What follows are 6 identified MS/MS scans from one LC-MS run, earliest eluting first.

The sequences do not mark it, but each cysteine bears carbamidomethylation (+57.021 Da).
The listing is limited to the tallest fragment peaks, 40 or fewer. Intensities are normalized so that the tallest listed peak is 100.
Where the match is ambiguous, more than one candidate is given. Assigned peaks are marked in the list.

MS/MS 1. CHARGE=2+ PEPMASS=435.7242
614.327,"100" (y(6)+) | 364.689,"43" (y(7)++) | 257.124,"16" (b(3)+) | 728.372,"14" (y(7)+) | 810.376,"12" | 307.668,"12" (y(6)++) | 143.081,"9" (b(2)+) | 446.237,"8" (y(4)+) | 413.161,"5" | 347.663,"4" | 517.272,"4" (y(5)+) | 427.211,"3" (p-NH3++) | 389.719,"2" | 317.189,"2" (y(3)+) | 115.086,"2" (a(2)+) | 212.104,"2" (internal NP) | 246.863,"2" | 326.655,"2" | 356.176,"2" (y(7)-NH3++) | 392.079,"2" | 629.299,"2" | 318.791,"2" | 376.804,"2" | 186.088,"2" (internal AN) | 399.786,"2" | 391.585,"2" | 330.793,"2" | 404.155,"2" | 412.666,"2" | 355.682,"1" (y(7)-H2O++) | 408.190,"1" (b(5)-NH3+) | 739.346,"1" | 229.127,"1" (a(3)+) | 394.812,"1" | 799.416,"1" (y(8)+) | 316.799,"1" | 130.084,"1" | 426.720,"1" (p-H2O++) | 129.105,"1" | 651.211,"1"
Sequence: AANPAEAAR
Confidence in the match: confident
Precursor mass error: -1.9 ppm
Share of listed intensity explained: 81%
Bond coverage: 6 of 8
Precursor neutral mass: 869.434 Da

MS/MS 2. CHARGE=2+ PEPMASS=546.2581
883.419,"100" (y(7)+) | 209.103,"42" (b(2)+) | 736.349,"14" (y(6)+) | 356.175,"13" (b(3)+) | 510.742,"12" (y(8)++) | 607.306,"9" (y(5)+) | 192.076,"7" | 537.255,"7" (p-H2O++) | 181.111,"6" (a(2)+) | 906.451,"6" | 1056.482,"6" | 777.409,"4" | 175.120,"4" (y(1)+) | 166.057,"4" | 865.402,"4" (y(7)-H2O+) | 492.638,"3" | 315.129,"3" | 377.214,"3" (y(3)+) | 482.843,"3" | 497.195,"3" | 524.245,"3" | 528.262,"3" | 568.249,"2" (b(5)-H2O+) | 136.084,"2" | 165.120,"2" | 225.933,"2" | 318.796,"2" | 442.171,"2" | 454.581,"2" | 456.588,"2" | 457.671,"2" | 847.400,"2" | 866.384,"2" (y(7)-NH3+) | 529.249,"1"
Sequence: AHFETETTR
Confidence in the match: confident
Precursor mass error: -2.5 ppm
Share of listed intensity explained: 78%
Bond coverage: 6 of 8
Precursor neutral mass: 1090.502 Da

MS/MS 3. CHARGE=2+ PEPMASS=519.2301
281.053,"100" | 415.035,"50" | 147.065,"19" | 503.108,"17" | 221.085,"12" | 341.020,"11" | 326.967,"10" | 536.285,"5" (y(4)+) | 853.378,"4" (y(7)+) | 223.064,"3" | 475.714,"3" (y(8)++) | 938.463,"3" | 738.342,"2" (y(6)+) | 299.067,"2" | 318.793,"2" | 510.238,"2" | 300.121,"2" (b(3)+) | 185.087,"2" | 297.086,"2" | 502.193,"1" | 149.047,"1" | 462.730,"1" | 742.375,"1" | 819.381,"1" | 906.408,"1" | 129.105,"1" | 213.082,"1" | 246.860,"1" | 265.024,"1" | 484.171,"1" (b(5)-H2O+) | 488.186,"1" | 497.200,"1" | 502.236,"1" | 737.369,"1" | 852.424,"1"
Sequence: SPDSDPTYR
Confidence in the match: probable
Precursor mass error: -0.5 ppm
Share of listed intensity explained: 6%
Bond coverage: 4 of 8
Precursor neutral mass: 1036.446 Da

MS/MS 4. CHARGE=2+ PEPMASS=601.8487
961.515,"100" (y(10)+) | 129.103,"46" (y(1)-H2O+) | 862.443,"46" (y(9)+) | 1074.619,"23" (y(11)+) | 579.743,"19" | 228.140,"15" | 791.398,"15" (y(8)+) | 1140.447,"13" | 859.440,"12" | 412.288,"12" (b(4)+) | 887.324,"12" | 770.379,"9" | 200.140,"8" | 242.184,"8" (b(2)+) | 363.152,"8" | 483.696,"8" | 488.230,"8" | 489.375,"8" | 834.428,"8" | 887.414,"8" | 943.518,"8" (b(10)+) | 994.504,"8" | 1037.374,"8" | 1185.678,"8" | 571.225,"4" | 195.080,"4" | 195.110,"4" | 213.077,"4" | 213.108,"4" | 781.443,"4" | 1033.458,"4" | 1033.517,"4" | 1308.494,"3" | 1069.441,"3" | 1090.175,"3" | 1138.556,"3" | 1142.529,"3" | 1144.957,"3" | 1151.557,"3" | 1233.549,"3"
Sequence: KIVAGSCIGGIK
Confidence in the match: probable
Precursor mass error: -2.0 ppm
Share of listed intensity explained: 55%
Bond coverage: 5 of 11
Precursor neutral mass: 1201.683 Da

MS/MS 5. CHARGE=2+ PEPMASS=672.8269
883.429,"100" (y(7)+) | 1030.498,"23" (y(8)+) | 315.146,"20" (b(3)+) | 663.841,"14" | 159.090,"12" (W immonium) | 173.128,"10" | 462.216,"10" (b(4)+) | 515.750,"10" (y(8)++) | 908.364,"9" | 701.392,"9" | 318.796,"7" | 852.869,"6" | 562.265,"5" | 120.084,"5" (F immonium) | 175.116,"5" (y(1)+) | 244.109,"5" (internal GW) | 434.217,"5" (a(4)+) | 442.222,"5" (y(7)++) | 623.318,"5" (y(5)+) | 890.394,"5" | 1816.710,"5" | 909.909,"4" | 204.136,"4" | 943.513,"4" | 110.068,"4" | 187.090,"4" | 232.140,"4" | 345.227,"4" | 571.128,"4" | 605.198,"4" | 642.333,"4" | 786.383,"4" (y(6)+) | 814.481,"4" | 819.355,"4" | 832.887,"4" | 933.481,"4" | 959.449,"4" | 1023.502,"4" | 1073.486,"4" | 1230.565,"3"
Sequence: AGWFPYGYVER
Confidence in the match: probable
Precursor mass error: +7.0 ppm
Share of listed intensity explained: 61%
Bond coverage: 5 of 10
Precursor neutral mass: 1343.639 Da

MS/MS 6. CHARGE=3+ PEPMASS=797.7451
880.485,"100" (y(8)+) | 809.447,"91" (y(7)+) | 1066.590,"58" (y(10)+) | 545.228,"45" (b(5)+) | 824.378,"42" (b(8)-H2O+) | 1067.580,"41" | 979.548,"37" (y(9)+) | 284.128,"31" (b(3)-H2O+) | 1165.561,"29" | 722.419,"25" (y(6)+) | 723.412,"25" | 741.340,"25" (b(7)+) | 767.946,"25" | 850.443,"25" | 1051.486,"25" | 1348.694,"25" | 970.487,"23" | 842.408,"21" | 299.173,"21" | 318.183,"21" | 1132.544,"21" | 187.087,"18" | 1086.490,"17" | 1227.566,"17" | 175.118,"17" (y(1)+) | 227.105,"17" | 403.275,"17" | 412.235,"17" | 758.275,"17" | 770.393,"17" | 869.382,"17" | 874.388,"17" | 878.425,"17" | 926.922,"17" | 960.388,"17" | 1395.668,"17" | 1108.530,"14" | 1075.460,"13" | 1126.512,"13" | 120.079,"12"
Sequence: ATEDQPVTPWTVSVASGYTLLR
Confidence in the match: probable
Precursor mass error: +0.7 ppm
Share of listed intensity explained: 44%
Bond coverage: 8 of 21
Precursor neutral mass: 2390.213 Da

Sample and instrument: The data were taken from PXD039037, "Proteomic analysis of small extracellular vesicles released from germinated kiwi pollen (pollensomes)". Material from Actinidia chinensis was analysed. The protein sample was treated with trypsin for digestion. The experiment used TripleTOF 6600 as its mass spectrometer.